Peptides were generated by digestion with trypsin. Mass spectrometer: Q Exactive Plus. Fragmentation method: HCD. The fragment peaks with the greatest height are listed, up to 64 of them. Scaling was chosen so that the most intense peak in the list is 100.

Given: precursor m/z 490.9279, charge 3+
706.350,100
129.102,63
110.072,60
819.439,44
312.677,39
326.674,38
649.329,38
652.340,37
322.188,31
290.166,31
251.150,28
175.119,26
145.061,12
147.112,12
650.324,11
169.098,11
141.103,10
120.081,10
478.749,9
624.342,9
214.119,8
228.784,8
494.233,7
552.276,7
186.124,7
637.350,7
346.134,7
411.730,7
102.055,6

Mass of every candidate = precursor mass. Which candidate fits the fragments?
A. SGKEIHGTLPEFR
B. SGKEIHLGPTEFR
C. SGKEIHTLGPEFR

B
Matches (b and y ions) = 7 for A, 11 for B and 7 for C.

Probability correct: 0.99
Peaks accounted for:
y6	706.35
H immonium	110.07
y7	819.44
b6++	326.67
y5	649.33
b6	652.34
y2	322.19
internal-IH	251.15
y1	175.12
b2	145.06
F immonium	120.08
y8++	478.75
a6	624.34
y4	552.28
internal-GK	186.12
b8++	411.73
E immonium	102.06